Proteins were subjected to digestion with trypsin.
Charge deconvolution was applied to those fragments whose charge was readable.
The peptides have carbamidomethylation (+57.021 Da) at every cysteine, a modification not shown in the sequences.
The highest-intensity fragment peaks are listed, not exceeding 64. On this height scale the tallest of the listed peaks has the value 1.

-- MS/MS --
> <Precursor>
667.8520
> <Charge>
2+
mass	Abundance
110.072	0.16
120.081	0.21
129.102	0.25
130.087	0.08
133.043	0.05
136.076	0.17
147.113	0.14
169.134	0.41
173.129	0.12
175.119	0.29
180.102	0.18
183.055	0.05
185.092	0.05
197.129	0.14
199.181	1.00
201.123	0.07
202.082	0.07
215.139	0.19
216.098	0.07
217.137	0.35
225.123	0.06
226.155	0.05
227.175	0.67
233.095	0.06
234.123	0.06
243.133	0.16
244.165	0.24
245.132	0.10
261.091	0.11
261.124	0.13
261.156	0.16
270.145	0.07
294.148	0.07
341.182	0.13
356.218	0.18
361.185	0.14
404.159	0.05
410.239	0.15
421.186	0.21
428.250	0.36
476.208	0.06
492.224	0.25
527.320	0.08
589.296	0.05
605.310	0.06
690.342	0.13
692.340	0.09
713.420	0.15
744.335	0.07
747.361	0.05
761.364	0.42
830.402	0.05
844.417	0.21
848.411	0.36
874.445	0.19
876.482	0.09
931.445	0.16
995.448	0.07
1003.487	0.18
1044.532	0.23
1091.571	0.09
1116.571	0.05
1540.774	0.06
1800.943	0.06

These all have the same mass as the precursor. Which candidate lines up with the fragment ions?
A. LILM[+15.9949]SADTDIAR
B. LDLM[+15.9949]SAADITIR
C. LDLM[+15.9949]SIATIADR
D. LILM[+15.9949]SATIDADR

D; LILM[+15.9949]SATIDADR.

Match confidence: secure
Ion assignments: 175.119 -> y1 | 199.181 -> a2 | 227.175 -> b2 | 361.185 -> y3 | 476.208 -> y4 | 589.296 -> y5 | 690.342 -> y6 | 830.402 -> y8-H2O | 848.411 -> y8 | 931.445 -> y9-CH4SO | 995.448 -> y9 | 1044.532 -> y10-CH4SO